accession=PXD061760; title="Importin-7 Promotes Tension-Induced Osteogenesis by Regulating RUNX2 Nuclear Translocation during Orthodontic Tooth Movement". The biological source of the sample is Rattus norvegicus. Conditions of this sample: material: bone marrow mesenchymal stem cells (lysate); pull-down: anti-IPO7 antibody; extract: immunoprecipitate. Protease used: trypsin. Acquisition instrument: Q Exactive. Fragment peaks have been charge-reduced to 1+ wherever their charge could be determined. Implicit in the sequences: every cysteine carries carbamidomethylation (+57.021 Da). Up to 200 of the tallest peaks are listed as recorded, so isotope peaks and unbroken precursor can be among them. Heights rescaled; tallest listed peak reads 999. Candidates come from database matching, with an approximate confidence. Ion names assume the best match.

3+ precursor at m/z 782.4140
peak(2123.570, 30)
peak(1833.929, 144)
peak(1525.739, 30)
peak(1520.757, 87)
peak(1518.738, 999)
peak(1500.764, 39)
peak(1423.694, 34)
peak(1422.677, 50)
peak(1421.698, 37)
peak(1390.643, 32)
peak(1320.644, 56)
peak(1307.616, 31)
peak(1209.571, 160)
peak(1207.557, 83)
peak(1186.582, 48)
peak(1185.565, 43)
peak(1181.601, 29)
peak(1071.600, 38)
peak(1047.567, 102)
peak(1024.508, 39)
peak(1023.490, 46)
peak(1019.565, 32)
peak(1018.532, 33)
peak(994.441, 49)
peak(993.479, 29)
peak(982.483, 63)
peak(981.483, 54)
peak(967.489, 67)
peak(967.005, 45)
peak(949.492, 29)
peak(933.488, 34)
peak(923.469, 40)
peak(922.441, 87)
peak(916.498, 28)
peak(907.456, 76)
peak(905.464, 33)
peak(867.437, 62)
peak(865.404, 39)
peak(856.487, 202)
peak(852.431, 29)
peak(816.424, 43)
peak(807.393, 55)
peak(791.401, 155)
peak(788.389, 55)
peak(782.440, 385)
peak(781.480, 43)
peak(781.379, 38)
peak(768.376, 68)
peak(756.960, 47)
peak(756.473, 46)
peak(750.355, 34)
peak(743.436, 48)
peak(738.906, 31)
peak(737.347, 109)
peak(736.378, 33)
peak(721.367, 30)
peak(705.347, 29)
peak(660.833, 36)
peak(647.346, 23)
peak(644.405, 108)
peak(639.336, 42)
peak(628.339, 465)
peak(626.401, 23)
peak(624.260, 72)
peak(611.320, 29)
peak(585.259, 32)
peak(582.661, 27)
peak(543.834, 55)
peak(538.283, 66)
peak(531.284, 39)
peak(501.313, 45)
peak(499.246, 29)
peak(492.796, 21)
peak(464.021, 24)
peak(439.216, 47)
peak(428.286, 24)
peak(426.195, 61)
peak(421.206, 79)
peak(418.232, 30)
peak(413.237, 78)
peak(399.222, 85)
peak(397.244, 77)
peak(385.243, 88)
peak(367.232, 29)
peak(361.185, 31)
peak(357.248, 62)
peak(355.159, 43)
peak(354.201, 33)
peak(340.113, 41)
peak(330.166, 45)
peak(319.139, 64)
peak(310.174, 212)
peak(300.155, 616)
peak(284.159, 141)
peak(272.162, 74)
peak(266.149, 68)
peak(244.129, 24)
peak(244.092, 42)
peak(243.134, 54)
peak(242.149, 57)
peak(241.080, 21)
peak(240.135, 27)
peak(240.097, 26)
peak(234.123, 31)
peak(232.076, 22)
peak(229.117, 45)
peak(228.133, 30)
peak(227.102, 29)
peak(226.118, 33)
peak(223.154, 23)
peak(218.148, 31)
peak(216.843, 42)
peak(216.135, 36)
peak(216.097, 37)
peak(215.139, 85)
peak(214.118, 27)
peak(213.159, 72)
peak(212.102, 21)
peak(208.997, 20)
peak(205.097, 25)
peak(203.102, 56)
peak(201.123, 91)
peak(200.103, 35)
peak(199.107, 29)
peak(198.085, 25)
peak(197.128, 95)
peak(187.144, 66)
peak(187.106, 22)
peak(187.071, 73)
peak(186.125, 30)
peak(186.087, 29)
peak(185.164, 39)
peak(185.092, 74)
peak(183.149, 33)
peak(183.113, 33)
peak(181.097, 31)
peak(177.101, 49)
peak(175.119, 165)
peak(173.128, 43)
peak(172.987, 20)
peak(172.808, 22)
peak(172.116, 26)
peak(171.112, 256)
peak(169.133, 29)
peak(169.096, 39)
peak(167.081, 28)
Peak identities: nothing assigned
Sequences that fit: unknown